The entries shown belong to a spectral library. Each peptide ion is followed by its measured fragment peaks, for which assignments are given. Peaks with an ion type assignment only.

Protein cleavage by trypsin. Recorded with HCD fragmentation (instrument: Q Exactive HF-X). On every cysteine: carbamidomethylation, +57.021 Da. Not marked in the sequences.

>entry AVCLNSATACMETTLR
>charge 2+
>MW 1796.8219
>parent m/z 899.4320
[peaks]
<133.045, 62> C(cam) immonium
<143.120, 18> a2
<171.115, 17> b2
<175.121, 15> y1
<246.131, 31> int. CL-CO
<274.125, 24> int. CL
<288.206, 7> y2
<303.151, 7> a3
<331.148, 100> b3
<388.170, 27> int. CLN
<389.256, 11> y3
<444.235, 11> b4
<475.200, 7> int. CLNS
<490.305, 19> y4
<558.278, 6> b5
<619.352, 10> y5
<645.311, 6> b6
<750.391, 14> y6
<805.868, 8> y14-NH3 2+
<910.423, 38> y7
<981.462, 43> y8
<1082.511, 64> y9
<1153.549, 40> y10
<1240.582, 45> y11
<1337.610, 16> y12-NH3
<1354.626, 54> y12
<1467.713, 19> y13
END
Reliability: 99%

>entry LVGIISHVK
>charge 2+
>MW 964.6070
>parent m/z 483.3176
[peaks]
<129.104, 52> y1-H2O
<130.088, 23> y1-NH3
<147.115, 48> y1
<185.167, 100> a2
<213.163, 28> b2
<270.185, 18> b3
<470.277, 18> y4
<583.364, 25> y5
<753.471, 87> y7
END
Reliability: 99%

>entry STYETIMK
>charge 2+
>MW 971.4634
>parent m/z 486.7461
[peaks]
<129.104, 69> y1-H2O
<136.078, 100> Y immonium
<147.115, 33> y1
<161.094, 53> a2
<189.089, 37> b2
<278.157, 38> y2
<394.166, 21> int. TYE
<492.291, 29> y4
<621.337, 38> y5
<784.400, 71> y6
END
Reliability: 99%